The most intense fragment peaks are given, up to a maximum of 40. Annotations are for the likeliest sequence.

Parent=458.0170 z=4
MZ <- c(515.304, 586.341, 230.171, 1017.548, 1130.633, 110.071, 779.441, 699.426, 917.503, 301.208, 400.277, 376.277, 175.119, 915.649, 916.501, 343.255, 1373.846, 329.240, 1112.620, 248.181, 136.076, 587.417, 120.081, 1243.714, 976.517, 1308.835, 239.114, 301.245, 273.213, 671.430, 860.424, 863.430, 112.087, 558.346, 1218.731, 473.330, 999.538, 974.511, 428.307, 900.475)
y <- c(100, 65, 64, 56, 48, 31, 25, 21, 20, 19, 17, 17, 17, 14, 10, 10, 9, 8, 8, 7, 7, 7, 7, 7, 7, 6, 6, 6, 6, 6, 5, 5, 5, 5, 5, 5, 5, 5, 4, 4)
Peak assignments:
515.304: b3+
586.341: b4+
230.171: tag ion
1017.548: y6+
1130.633: y7+
110.071: Imm-H
779.441: y4+
699.426: b5+
301.208: b1+
400.277: b2+
175.119: y1+
916.501: y5+
1112.620: y7-H2O+
1243.714: y8+
239.114: TH internal
273.213: a1+
671.430: a5+
112.087: Imm-R-NH3
558.346: a4+
999.538: y6-H2O+
Suggested sequence: [TMT6plex]-AVDALLTHC[Carbamidomethyl]K[TMT6plex]SR
Estimated confidence: firm
Modifications: a TMT 6/10/11-plex tag on the N-terminus, carbamidomethylation on C9 and a TMT 6/10/11-plex tag on K10
Backbone bonds with an ion: 9 of 11
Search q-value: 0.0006
From protein: Ribosomal L1 domain-containing protein 1 (RSL1D1, O76021)
Location: 39-50
Taxon: Homo sapiens

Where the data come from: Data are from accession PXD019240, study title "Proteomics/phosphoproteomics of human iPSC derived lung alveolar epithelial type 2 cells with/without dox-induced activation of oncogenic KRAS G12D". Sample source (organism): Homo sapiens. Sample conditions: strain: iPSC line with NKX2-1 GFP and SFTPC tdTomato reporters; material: iPSC-derived alveolar epithelial type 2 cells; genotype: doxycycline-inducible KRAS G12D in AAVS1; extract: whole proteome; tmt mix: doxycycline vs vehicle. The digesting enzyme was trypsin. Recorded on Q Exactive HF-X. Where isotope peaks gave a fragment's charge, it was converted to its singly charged m/z.